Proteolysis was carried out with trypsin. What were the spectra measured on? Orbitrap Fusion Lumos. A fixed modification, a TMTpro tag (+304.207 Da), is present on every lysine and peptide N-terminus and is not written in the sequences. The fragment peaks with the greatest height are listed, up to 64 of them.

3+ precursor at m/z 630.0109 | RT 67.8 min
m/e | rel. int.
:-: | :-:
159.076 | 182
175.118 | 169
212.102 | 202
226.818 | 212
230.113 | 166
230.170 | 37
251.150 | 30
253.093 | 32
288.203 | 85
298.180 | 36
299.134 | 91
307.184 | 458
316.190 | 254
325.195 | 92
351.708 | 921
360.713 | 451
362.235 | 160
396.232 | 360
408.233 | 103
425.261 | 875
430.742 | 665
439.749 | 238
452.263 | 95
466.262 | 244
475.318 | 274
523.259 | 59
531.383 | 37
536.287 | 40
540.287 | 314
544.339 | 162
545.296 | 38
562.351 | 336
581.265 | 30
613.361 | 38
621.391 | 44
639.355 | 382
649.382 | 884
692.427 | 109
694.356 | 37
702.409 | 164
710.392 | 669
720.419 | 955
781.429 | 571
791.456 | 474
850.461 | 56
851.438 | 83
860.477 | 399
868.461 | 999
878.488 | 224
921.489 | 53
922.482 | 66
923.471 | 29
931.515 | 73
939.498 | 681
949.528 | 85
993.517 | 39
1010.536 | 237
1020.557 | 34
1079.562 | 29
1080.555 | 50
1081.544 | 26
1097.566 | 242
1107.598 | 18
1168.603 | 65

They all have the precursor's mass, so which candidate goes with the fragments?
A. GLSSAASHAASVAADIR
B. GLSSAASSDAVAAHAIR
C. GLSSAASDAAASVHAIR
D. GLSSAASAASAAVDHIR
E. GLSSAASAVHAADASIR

Option D, GLSSAASAASAAVDHIR.

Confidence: 0.99
Identified fragments:
mz,ion
159.076,int. SA
175.118,y1
212.102,int. SAA-H2O
230.113,int. SAA
251.150,int. HI
253.093,int. DH
288.203,y2
362.235,b1
408.233,y3-NH3
425.261,y3
475.318,b2
523.259,y4-NH3
540.287,y4
544.339,b3-H2O
562.351,b3
621.391,a4
639.355,y5
649.382,b4
692.427,a5
702.409,b5-H2O
710.392,y6
720.419,b5
781.429,y7
791.456,b6
851.438,y8-NH3
860.477,b7-H2O
868.461,y8
878.488,b7
921.489,y9-H2O
931.515,b8-H2O
939.498,y9
949.528,b8
993.517,y10-NH3
1010.536,y10
1020.557,b9
1079.562,y11-H2O
1097.566,y11
1107.598,b10
1168.603,y12